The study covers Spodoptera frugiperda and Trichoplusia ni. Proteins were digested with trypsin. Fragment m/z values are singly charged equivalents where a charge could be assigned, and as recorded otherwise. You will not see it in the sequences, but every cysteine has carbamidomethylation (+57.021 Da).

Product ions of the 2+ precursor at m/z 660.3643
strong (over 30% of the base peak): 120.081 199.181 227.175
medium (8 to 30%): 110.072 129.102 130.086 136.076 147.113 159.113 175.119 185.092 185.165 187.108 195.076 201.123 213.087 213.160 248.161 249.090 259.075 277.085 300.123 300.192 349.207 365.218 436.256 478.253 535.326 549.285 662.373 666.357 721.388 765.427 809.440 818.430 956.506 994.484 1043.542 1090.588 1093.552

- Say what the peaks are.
  147.113 y1 +K, 365.218 y3 +AF, 436.256 y4 +A, 535.326 y5 +V, 721.388 y7 +AD, 994.484 y10 +GSE, 1093.552 y11 +V, 227.175 b2 +II, 129.102 y1-H2O, 130.086 y1-NH3, 199.181 a2, 120.081 immonium F

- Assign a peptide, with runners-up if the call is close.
  1) IIVGSEADVAAFK (confidence 0.99)

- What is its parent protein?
  dihydrolipoyllysine-residue acetyltransferase (SFRICE_021800, A0A2H1W3Q8, Spodoptera frugiperda), residues 142 to 154; number of other genes with the same peptide: 1.